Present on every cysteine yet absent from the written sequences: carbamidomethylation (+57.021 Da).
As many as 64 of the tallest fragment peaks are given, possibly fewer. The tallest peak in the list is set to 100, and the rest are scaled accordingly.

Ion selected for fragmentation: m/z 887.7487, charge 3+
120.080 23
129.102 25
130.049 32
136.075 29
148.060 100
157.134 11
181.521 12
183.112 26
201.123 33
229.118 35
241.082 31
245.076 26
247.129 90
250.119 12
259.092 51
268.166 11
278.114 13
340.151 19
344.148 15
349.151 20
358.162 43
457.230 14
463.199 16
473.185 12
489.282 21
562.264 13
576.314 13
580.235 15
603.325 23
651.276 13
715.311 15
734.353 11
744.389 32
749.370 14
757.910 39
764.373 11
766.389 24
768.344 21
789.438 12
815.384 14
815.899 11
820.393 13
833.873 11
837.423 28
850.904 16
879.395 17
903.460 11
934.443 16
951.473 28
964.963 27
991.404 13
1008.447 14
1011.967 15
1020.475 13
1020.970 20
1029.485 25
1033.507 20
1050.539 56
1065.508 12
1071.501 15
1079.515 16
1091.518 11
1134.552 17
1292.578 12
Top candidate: FNKVNYANVSTNNYALDEVEEVE
Probability correct: 99%
Modifications: none
Monoisotopic mass: 2660.2242 Da
Precursor mass error: +0.0 ppm
Intensity explained: 63%
Precursor neutral mass: 2660.224 Da
Ions assigned:
120.080 23 Imm-F
129.102 25 ?
130.049 32 y1-H2O
136.075 29 Imm-Y
148.060 100 y1
157.134 11 ?
181.521 12 ?
183.112 26 ?
201.123 33 ?
229.118 35 y2-H2O
241.082 31 int. EE-H2O
245.076 26 int. DE
247.129 90 y2
250.119 12 int. NY-CO
259.092 51 int. EE
268.166 11 ?
278.114 13 int. NY
340.151 19 ?
344.148 15 int. DEV
349.151 20 int. NYA
358.162 43 y3-H2O
457.230 14 int. LDEV
463.199 16 ?
473.185 12 int. DEVE
489.282 21 b4
562.264 13 ?
576.314 13 ?
580.235 15 ?
603.325 23 b5
651.276 13 ?
715.311 15 y6-H2O
734.353 11 ?
744.389 32 ?
749.370 14 ?
757.910 39 ?
764.373 11 ?
766.389 24 b6
768.344 21 ?
789.438 12 ?
815.384 14 b14++
815.899 11 ?
820.393 13 b7-NH3
833.873 11 ?
837.423 28 b7
850.904 16 b15++
879.395 17 ?
903.460 11 ?
934.443 16 b8-NH3
951.473 28 b8
964.963 27 b17++
991.404 13 ?
1008.447 14 ?
1011.967 15 ?
1020.475 13 b18-H2O++
1020.970 20 b18-NH3++
1029.485 25 b18++
1033.507 20 b9-NH3
1050.539 56 b9
1065.508 12 ?
1071.501 15 ?
1079.515 16 ?
1091.518 11 ?
1134.552 17 ?
1292.578 12 ?

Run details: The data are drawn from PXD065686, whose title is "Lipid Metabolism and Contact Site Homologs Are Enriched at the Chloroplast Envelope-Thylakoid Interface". Sample origin: Lathyrus oleraceus. Conditions of this sample: material: chloroplast membrane fraction; extract: sucrose gradient membrane fraction, in-gel tryptic digest. Enzyme used for proteolysis: trypsin. Analysis was carried out on Orbitrap Eclipse.